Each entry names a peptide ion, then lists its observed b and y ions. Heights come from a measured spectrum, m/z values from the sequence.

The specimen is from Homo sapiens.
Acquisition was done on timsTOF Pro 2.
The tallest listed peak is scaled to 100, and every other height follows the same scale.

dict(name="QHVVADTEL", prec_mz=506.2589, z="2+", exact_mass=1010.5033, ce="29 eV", moz=np.array([266.125,365.193,464.262,535.299,650.326,751.373,880.416]), relInt=np.array([30,59,72,100,17,59,43]), annotation=["b2","b3","b4","b5","b6","b7","b8"])

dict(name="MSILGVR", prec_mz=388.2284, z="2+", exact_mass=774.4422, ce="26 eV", moz=np.array([175.119,219.080,331.209,444.293,557.377,644.409]), relInt=np.array([30,36,39,72,71,100]), annotation=["y1","b2","y3","y4","y5","y6"])

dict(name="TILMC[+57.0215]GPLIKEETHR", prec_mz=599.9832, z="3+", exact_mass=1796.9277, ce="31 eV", moz=np.array([215.139,328.223,400.206,413.226,542.268,561.817,564.319,590.328,670.343,671.311,693.362,735.863,773.368,792.405,799.406,912.490,1025.574,1122.627,1179.648]), relInt=np.array([10,18,5,20,9,21,22,20,100,16,10,20,16,28,38,17,10,9,9]), annotation=["b2","b3","y6^2","y3","y4","y9^2","b10^2","y10^2","y11^2","y5","b12^2","y12^2","b7","y13^2","y6","y7","y8","y9","y10"])

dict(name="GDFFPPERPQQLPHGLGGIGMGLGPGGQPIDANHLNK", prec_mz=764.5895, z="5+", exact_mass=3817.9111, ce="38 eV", moz=np.array([261.156,313.174,320.124,348.693,406.206,511.275,511.299,625.342,632.326,650.309,680.852,696.379,709.363,765.905,794.416,811.406,908.960,924.490,1021.543,1022.524,1051.034,1116.555,1145.065,1263.644,1299.612,1360.697,1388.719]), relInt=np.array([85,70,30,55,80,100,35,57,100,30,97,32,64,75,59,62,85,35,78,30,35,61,62,39,48,72,35]), annotation=["y2","y5^2","b3","y6^2","y7^2","y9^2","y4","y5","y12^2","b11^2","y13^2","y6","y14^2","y15^2","y16^2","y7","b16^2","y8","y9","b19^2","b20^2","b21^2","b22^2","y12","b11","y13","y28^2"])

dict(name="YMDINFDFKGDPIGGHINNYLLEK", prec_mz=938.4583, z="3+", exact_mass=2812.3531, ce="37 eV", moz=np.array([389.239,410.138,502.324,572.311,600.822,629.333,685.875,734.401,779.430,893.473,899.360,1006.557,1015.521,1143.616,1146.076,1202.618,1213.068,1257.659,1260.132,1346.572]), relInt=np.array([14,62,12,66,61,56,31,100,16,12,60,26,38,16,44,14,56,26,98,12]), annotation=["y3","b3","y4","y9^2","y10^2","y11^2","y12^2","y13^2","y6","y7","b7","y8","y18^2","y9","y20^2","y21^2","b21^2","y11","y22^2","b11"])

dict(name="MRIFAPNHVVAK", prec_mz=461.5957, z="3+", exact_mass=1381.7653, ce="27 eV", moz=np.array([277.176,288.149,317.218,358.699,401.233,416.287,484.250,533.784,548.301,548.319,553.346,583.319,619.338,667.389,764.441,830.434,835.478,967.493]), relInt=np.array([91,21,25,47,38,77,81,24,49,13,43,10,67,21,39,100,10,21]), annotation=["y5^2","b2","y3","b6^2","b3","y4","b8^2","b9^2","b4","y10^2","y5","b10^2","b5","y6","y7","b7","y8","b8"])

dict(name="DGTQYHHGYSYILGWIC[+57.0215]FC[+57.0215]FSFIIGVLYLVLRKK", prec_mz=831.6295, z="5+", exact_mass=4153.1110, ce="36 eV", moz=np.array([402.162,431.309,460.308,544.393,565.225,566.384,573.734,594.895,643.461,651.437,655.265,707.979,711.807,756.545,768.349,781.513,796.860,825.029,889.900,898.563,919.609,946.442,978.579,1026.457,1032.693,1052.113,1132.128,1146.460,1188.670,1188.783,1301.867,1592.713]), relInt=np.array([40,45,61,100,28,28,11,33,24,31,34,34,59,26,15,51,83,19,66,32,56,59,11,57,28,51,40,25,16,48,26,52]), annotation=["b4","y3","y7^2","y4","b5","y9^2","b10^2","y10^2","y5","y11^2","b11^2","y12^2","b12^2","y6","b13^2","y13^2","b14^2","y14^2","b15^2","y15^2","y7","b16^2","y16^2","b17^2","y8","y17^2","y18^2","b10","y19^2","y10","y11","b14"])

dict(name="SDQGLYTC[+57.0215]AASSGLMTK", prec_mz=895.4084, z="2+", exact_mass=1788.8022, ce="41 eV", moz=np.array([248.160,331.125,379.201,388.146,501.230,549.307,636.339,664.294,723.371,765.341,794.408,865.445,1025.475,1067.446,1126.523,1289.586,1298.532,1402.671,1459.692]), relInt=np.array([44,17,37,100,26,8,35,21,10,31,17,35,34,8,31,44,16,23,17]), annotation=["y2","b3","y3","b4","b5","y5","y6","b6","y7","b7","y8","y9","y10","b10","y11","y12","b13","y13","y14"])